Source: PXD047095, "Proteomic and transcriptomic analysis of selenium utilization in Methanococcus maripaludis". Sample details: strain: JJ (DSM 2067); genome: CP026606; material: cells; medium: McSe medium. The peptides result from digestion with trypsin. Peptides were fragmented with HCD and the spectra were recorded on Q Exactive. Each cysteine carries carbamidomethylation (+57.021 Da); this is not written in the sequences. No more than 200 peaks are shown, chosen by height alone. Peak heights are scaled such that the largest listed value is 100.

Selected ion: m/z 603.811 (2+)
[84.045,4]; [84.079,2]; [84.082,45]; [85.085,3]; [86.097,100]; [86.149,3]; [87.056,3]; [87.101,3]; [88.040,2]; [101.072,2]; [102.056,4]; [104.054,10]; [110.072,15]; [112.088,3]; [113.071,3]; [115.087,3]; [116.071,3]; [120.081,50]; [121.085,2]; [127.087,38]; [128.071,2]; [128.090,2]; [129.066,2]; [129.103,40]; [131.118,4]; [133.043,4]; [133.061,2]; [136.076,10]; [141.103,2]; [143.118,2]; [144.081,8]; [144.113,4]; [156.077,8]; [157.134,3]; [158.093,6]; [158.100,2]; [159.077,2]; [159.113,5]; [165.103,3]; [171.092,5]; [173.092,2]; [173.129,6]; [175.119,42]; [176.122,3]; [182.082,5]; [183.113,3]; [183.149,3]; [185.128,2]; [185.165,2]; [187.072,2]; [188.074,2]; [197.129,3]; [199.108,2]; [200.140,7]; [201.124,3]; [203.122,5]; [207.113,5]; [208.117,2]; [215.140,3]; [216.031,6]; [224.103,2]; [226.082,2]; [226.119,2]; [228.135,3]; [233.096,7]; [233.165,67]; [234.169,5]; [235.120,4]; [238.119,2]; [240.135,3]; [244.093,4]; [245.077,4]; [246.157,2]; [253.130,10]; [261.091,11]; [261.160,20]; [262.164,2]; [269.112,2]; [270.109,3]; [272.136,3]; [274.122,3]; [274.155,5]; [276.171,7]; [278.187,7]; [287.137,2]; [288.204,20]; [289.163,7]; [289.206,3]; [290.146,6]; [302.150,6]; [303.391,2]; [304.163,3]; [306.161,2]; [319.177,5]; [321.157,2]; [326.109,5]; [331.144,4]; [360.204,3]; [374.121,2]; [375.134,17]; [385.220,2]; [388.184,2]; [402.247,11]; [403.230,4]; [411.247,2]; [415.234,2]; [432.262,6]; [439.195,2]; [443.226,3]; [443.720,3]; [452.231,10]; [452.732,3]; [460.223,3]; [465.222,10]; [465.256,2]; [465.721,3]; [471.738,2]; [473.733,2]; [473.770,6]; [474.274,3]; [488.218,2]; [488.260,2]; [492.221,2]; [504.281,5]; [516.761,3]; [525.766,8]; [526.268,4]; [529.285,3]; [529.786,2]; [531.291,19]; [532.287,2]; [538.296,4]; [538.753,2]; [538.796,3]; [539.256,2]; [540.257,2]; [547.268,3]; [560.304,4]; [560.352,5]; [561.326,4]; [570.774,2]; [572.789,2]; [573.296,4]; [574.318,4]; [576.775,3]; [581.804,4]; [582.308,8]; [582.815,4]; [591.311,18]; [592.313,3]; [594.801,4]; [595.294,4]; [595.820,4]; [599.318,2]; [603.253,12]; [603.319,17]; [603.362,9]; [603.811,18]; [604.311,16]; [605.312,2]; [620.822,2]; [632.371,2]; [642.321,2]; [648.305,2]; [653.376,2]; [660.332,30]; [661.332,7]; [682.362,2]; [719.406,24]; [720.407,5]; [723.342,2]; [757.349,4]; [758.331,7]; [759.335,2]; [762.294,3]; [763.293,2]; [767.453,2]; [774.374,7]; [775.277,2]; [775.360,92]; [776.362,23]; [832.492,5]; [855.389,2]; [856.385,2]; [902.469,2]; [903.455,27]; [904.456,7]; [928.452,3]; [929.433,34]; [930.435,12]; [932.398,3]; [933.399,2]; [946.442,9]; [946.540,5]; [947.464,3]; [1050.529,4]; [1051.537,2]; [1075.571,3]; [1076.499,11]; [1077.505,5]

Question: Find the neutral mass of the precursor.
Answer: 1205.607 Da, the result of (m/z minus 1.00728) times 2.

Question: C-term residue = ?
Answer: R, that is, arginine.

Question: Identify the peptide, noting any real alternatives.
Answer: MENIKSSEIR - 0.99

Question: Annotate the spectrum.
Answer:
immonium E-18 84.045
immonium K-17 84.082
immonium K-17 13C 85.085
immonium L/I 86.097
immonium N 87.056
immonium L/I 13C 87.101
immonium E 102.056
immonium M 104.054
immonium R-17 112.088
y1-17 158.093
y1 175.119
y1 13C 176.122
a2 233.096
b2 261.091
y2 288.204
y2 13C 289.206
y6^2 360.204
b3 375.134
a4 460.223
y8-17^2 465.256
y8^2 473.770
y8^2 13C 474.274
b4 488.218
y4 504.281
b9^2 516.761
y9-18^2 529.285
y9-18^2 13C 529.786
y9^2 538.296
y9^2 13C 538.796
y5-18 573.296
y5 591.311
y5 13C 592.313
parent-18^2 594.801
parent-17^2 595.294
parent^2 603.811
parent^2 13C 604.311
y6 719.406
y6 13C 720.407
y7 832.492
y8 946.540
y9 1075.571

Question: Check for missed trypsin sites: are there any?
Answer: 1, C-terminal to K5.

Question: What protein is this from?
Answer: 2-aminoadipate transaminase (HNP85_001531, A0A8T4H1G5), residues 9 to 18; the same sequence is also encoded elsewhere (other genes: 11).

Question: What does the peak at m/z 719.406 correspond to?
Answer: mz=719.406; ion=y6; description=the last 6 residues (KSSEIR), charge 1+